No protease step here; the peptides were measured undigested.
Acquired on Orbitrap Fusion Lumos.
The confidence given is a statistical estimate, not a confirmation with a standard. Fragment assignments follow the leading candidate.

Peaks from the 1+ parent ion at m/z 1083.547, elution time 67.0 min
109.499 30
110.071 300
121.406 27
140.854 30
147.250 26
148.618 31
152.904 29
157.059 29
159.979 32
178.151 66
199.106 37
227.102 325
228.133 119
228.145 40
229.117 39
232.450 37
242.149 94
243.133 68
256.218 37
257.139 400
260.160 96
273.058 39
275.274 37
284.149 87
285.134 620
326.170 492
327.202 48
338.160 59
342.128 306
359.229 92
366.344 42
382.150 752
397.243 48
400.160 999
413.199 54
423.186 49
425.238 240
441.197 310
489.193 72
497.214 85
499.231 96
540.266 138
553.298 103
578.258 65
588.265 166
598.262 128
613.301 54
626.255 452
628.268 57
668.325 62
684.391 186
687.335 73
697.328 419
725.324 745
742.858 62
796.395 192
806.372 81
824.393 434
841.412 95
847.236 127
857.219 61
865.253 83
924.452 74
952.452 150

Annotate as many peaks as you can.
260.16	y2 +QI
359.23	y3 +V
684.39	y6 +PEV
285.13	b2 +HF
400.16	b3 +D
497.21	b4 +P
626.26	b5 +E
725.32	b6 +V
824.39	b7 +V
952.45	b8 +Q
242.15	y2-H2O
257.14	a2
598.26	a5
697.33	a6
796.40	a7
924.45	a8
199.11	int PE-CO
227.10	int PE
228.13	int VQ
229.12	int EV
326.17	int PEV
327.20	int VVQ
342.13	int DPE
425.24	int PEVV
441.20	int DPEV
553.30	int PEVVQ
110.07	H immonium

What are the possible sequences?
HFDPEVVQI
Confidence: 0.99
Runners-up: none in contention

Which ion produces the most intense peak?
That's b3 at m/z 400.160, in other words the first 3 residues (HFD), charge 1+.

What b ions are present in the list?
b2, b3, b4, b5, b6, b7 and b8.

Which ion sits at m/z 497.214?
The ion b4 accounts for m/z 497.214: the first 4 residues (HFDP), charge 1+.